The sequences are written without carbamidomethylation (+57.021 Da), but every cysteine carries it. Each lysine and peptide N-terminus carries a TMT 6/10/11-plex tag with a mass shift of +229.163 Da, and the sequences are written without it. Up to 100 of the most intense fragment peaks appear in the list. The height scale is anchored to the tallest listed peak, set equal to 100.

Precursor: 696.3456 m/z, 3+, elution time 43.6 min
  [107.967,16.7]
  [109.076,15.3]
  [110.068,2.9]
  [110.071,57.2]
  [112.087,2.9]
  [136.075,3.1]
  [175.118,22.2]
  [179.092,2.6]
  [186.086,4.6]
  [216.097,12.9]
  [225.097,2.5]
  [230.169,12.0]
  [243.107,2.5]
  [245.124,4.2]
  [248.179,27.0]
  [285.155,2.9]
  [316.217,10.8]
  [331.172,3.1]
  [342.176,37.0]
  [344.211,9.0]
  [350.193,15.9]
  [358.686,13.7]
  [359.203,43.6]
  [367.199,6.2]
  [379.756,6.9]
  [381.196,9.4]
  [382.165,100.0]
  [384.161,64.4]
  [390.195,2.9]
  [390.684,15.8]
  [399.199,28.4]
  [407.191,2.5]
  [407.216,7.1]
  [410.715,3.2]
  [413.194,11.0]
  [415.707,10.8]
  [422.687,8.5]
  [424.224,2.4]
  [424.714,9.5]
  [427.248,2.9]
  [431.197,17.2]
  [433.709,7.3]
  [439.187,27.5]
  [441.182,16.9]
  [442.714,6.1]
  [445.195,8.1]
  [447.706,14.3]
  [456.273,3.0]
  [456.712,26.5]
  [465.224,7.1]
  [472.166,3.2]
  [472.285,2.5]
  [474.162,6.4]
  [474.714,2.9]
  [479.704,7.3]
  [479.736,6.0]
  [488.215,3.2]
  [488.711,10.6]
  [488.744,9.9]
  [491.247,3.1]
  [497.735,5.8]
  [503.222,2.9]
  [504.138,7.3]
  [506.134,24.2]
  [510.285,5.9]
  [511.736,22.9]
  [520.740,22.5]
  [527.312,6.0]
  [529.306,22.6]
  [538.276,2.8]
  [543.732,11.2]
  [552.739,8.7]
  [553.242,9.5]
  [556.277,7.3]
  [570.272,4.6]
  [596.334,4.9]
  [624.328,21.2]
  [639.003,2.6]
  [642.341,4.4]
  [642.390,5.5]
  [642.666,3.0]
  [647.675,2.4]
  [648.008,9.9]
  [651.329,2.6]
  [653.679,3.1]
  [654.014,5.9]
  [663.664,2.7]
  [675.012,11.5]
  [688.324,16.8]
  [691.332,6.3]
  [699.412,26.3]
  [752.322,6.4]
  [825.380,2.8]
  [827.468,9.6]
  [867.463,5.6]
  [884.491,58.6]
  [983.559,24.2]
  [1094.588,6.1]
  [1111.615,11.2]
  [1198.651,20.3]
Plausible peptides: {"NM(ox)M(ox)NHSQVGQGIGIPSR": "high, 99%"}
Mods: oxidation on M2 and oxidation on M3 | Elemental formula: C82[13C]4H144N27[15N]O28S2 | Monoisotopic mass: 2086.0251 Da | Mass error: -4.8 ppm | Backbone bonds with an ion: 14 of 16 | Protein match: CCR4-NOT transcription complex subunit 2 (Cnot2, Q8C5L3) | Taxon: Mus musculus
Interpreted peaks: 110.071 -> immonium H, 112.087 -> immonium R-NH3, 175.118 -> y1, 230.169 -> whole tag, 243.107 -> int GQG, 245.124 -> y2-NH3, 285.155 -> int QVG, 316.217 -> a1, 342.176 -> y3-NH3, 344.211 -> b1, 359.203 -> y3, 427.248 -> b2-CH4SO, 445.195 -> b5++, 472.285 -> y4, 479.704 -> b6-H2O++, 488.711 -> b6++, 491.247 -> b2, 529.306 -> y5, 543.732 -> b7-H2O++, 552.739 -> b7++, 553.242 -> b7++ isotope, 642.390 -> y6, 675.012 -> prec-CH4SO+++, 688.324 -> b4-CH4SO, 699.412 -> y7, 752.322 -> b4, 825.380 -> b5-CH4SO, 827.468 -> y8, 867.463 -> y9-NH3, 884.491 -> y9, 983.559 -> y10, 1094.588 -> y11-NH3, 1111.615 -> y11, 1198.651 -> y12

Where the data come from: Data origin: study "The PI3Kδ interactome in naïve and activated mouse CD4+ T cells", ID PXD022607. The sample was sourced from Mus musculus. Conditions of this sample: material: CD4+ T cell blasts; extract: streptavidin affinity purification; mixed: p110δ-AviTag vs control pull-down, unstimulated vs TCR-stimulated. The protease used was trypsin. The instrument was Q Exactive Plus, and the fragmentation method was HCD.